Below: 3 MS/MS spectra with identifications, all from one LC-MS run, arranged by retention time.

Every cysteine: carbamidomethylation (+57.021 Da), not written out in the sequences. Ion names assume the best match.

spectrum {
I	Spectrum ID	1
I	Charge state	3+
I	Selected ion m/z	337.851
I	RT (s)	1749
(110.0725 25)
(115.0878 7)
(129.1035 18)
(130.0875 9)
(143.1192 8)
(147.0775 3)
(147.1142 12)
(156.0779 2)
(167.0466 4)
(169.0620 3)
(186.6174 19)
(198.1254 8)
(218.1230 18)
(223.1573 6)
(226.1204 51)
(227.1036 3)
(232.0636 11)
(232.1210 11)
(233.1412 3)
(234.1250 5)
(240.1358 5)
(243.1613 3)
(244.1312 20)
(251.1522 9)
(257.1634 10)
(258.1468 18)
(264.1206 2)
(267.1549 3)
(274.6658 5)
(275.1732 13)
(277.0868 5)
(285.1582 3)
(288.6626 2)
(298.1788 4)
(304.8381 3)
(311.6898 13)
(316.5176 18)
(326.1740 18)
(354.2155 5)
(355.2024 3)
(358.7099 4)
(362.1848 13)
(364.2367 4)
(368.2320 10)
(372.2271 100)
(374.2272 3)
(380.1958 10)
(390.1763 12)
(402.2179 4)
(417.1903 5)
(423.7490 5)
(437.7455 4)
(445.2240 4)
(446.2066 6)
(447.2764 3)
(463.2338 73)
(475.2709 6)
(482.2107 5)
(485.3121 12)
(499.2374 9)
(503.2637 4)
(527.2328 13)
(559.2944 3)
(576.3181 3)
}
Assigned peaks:
| m/z | ion |
|---|---|
| 147.1142 | y1+ |
| 275.1732 | y2+ |
| 372.2271 | y3+ |
| 186.6174 | y3++ |
| 485.3121 | y4+ |
| 243.1613 | y4++ |
| 311.6898 | y5++ |
| 368.2320 | y6++ |
| 277.0868 | b2+ |
| 390.1763 | b3+ |
| 527.2328 | b4+ |
| 264.1206 | b4++ |
| 129.1035 | y1-H2O+ |
| 130.0875 | y1-NH3+ |
| 257.1634 | y2-H2O+ |
| 258.1468 | y2-NH3+ |
| 354.2155 | y3-H2O+ |
| 355.2024 | y3-NH3+ |
| 423.7490 | y7-H2O++ |
| 326.1740 | b3-CH4SO+ |
| 463.2338 | b4-CH4SO+ |
| 576.3181 | b5-CH4SO+ |
| 499.2374 | a4+ |
| 316.5176 | p-CH4SO+++ |
| 362.1848 | int(ELH-H2O) |
| 364.2367 | int(LHI) |
| 380.1958 | int(ELH) |
| 110.0725 | imm H |
Top candidate: M[Oxidation]ELHIPQK
Reliability: high
Competing matches: none close

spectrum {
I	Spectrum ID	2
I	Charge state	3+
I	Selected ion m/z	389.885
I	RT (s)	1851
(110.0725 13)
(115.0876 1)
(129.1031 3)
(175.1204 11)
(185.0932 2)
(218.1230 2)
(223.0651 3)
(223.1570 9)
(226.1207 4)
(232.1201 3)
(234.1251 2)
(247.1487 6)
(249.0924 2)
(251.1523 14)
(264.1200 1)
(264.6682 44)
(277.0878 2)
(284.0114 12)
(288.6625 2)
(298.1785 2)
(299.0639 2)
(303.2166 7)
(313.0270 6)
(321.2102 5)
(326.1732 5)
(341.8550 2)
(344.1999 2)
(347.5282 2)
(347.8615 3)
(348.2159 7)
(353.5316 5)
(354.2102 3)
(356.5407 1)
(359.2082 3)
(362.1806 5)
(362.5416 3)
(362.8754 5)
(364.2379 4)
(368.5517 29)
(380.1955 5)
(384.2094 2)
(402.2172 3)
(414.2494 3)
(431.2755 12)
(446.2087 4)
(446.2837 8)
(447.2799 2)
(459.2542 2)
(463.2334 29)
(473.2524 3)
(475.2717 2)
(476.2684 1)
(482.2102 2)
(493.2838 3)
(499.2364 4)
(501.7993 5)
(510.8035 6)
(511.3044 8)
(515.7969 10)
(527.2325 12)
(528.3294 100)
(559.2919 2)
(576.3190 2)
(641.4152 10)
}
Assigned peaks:
| m/z | ion |
|---|---|
| 175.1204 | y1+ |
| 303.2166 | y2+ |
| 431.2755 | y3+ |
| 528.3294 | y4+ |
| 264.6682 | y4++ |
| 641.4152 | y5+ |
| 321.2102 | y5++ |
| 446.2837 | y7++ |
| 510.8035 | y8++ |
| 277.0878 | b2+ |
| 527.2325 | b4+ |
| 264.1200 | b4++ |
| 414.2494 | y3-NH3+ |
| 511.3044 | y4-NH3+ |
| 501.7993 | y8-H2O++ |
| 326.1732 | b3-CH4SO+ |
| 463.2334 | b4-CH4SO+ |
| 576.3190 | b5-CH4SO+ |
| 249.0924 | a2+ |
| 362.1806 | a3+ |
| 499.2364 | a4+ |
| 368.5517 | p-CH4SO+++ |
| 384.2094 | p-NH3+++ |
| 223.1570 | int(LH-CO) |
| 226.1207 | int(PQ) |
| 251.1523 | int(LH) |
| 364.2379 | int(LHI) |
| 380.1955 | int(ELH) |
| 476.2684 | int(HIPQ) |
| 493.2838 | int(ELHI) |
| 110.0725 | imm H |
Top candidate: M[Oxidation]ELHIPQKR
Reliability: high
Competing matches: none close

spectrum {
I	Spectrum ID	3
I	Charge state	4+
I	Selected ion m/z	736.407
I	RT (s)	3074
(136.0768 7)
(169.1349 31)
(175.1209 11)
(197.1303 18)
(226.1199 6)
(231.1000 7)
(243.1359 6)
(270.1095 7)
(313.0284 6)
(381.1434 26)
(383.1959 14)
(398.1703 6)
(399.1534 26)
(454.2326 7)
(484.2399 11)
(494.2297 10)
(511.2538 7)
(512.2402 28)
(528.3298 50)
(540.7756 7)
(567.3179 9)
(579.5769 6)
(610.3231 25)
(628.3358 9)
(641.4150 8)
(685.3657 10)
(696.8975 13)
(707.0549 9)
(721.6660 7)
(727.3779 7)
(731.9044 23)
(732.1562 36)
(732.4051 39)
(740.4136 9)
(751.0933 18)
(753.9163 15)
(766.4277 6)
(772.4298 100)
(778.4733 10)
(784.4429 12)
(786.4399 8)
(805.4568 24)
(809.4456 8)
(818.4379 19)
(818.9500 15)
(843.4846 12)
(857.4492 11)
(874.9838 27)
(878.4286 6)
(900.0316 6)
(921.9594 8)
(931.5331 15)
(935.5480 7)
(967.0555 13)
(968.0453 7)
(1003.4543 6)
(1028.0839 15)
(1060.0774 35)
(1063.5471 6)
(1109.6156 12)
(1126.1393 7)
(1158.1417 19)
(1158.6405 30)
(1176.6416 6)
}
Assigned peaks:
| m/z | ion |
|---|---|
| 175.1209 | y1+ |
| 528.3298 | y4+ |
| 641.4150 | y5+ |
| 778.4733 | y6+ |
| 696.8975 | y11++ |
| 753.9163 | y12++ |
| 818.4379 | y13++ |
| 874.9838 | y14++ |
| 931.5331 | y15++ |
| 967.0555 | y16++ |
| 1060.0774 | y18++ |
| 707.0549 | y18+++ |
| 1109.6156 | y19++ |
| 1158.1417 | y20++ |
| 772.4298 | y20+++ |
| 805.4568 | y21+++ |
| 628.3358 | b6+ |
| 786.4399 | y13-CH4SO++ |
| 809.4456 | y13-H2O++ |
| 1028.0839 | y18-CH4SO++ |
| 1126.1393 | y20-CH4SO++ |
| 270.1095 | b3-NH3+ |
| 398.1703 | b4-H2O+ |
| 399.1534 | b4-NH3+ |
| 511.2538 | b5-H2O+ |
| 512.2402 | b5-NH3+ |
| 610.3231 | b6-H2O+ |
| 1063.5471 | b11-H2O+ |
| 1176.6416 | b12-H2O+ |
| 731.9044 | p-H2O++++ |
| 732.1562 | p-NH3++++ |
| 169.1349 | int(VP-CO) |
| 197.1303 | int(VP) |
| 226.1199 | int(PQ) |
| 231.1000 | int(TE) |
| 243.1359 | int(EI) |
| 383.1959 | int(PVGE) |
| 454.2326 | int(LENP) |
| 567.3179 | int(PVGEAL) |
| 732.4051 | p-NH3++++ M+1 |
| 1158.6405 | y20++ M+1 |
Top candidate: QGTEIVPVGEALLENPKM[Oxidation]ELHIPQKR
Reliability: high
Competing matches: none close

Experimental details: The biological material was derived from Homo sapiens. Cleaved with trypsin. Fragmentation | HCD.